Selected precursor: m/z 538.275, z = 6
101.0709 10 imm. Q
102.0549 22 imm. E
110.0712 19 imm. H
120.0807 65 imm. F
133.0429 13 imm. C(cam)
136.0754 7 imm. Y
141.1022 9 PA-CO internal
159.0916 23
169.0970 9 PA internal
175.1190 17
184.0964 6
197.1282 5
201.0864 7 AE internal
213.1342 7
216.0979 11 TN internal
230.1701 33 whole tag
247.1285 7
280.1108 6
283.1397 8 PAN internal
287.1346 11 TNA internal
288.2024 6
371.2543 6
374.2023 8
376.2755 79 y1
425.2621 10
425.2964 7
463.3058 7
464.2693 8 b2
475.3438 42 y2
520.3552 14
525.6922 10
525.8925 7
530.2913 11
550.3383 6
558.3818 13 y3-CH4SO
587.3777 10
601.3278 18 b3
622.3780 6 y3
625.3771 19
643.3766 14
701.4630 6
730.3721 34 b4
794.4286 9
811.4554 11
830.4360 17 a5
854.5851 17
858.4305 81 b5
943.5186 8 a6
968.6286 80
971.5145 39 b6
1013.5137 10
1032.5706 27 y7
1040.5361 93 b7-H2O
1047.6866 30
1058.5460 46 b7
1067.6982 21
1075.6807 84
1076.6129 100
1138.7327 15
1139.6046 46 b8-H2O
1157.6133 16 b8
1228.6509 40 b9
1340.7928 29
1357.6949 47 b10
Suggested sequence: (+229.16)-AYHEQLSVAEITNAC(+57.02)FEPANQM(+15.99)VK(+229.16), 0.99
Mods: a TMT 6/10/11-plex tag on the N-terminus, carbamidomethylation on C15, oxidation on M22 and a TMT 6/10/11-plex tag on K24
Chemical formula: C135[13C]8H224N34[15N]2O44S2
Share of listed intensity explained: 59%
Backbone bonds with an ion: 13 of 23
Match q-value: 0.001
Precursor neutral mass: 3223.606 Da
Residues the ladder does not order: A1-Y2, I11-E17, P18-Q21

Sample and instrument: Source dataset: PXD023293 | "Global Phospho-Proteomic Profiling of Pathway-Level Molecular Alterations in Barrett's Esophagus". The sample material stems from Homo sapiens. Conditions of this sample: material: esophageal biopsy; multiplexed: Barrett's esophagus, paired adjacent normal and non-Barrett's control biopsies. Proteolysis: trypsin. Data acquired on Q Exactive HF-X. The software merged each recognised isotope cluster into one peak at charge 1.